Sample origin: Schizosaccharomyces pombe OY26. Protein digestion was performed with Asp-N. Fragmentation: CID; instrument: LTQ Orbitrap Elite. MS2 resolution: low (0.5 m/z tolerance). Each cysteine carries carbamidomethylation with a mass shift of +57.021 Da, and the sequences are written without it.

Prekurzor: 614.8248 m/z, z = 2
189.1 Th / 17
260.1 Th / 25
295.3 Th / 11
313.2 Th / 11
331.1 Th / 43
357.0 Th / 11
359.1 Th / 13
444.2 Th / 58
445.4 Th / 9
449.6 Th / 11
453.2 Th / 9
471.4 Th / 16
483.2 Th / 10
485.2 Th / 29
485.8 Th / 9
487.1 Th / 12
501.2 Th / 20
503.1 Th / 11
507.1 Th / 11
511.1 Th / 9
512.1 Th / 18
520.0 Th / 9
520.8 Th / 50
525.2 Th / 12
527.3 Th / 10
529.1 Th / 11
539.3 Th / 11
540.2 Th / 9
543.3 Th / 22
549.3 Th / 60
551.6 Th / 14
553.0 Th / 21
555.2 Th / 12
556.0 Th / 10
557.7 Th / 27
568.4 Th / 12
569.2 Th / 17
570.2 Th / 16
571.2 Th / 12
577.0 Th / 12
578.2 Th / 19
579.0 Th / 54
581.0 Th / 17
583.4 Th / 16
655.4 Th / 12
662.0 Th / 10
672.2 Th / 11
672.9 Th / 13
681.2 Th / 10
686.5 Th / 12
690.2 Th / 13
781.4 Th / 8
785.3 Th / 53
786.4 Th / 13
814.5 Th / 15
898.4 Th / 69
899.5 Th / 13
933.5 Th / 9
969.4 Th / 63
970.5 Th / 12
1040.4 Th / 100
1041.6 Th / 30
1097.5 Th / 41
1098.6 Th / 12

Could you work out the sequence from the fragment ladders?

In neutral form, the 2+ precursor at m/z 614.8248 has a mass of 1227.635 Da.

y series, C-terminal end first, starting from the mass of water plus a proton (19.018):
y2 189.1: +170.1 = perhaps A + V, or G + L/I (order unknown)
y3 260.1: +71.0 = A
y4 331.1: +71.0 = A
y5 444.2: +113.1 = L/I
y? 814.5: +370.3 = residues not identified by this step
From the final y ion to the whole peptide (MH+): 414.1 = residues not identified by this step

b ions: N-terminus first, starting mass one proton (1.007):
b? 543.3: +542.3 = residues not identified by this step
b? 672.2: +128.9 = E
b? 785.3: +113.1 = L/I
b? 898.4: +113.1 = L/I
b? 969.4: +71.0 = A
b? 1040.4: +71.0 = A
b? 1097.5: +57.1 = G
Subtracting water and the last b ion from MH+: 113.1 = L/I

Across the two ladders, b 543.3 to the complement of y 814.5: 128.2 = K/Q

Reading, N- to C-terminus: (414.1 Da)(K/Q)ELLAAGL (unresolved stretches are given as masses). Read L as L or I.

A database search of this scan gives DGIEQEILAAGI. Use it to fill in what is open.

Gap 414.1 -> DGIE (414.175)
Calculated mass 1227.635 Da; observed 1227.635 Da.

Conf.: 0.99
What each peak is:
ion	m/z
y2	189.1
y3	260.1
y4-H2O	313.2
y4	331.1
y5	444.2
y5 13C	445.4
b5-H2O	525.2
b5	543.3
b6	672.2
b7	785.3
b7 13C	786.4
y8	814.5
b8	898.4
b8 13C	899.5
b9	969.4
b9 13C	970.5
b10	1040.4
b10 13C	1041.6
b11	1097.5
b11 13C	1098.6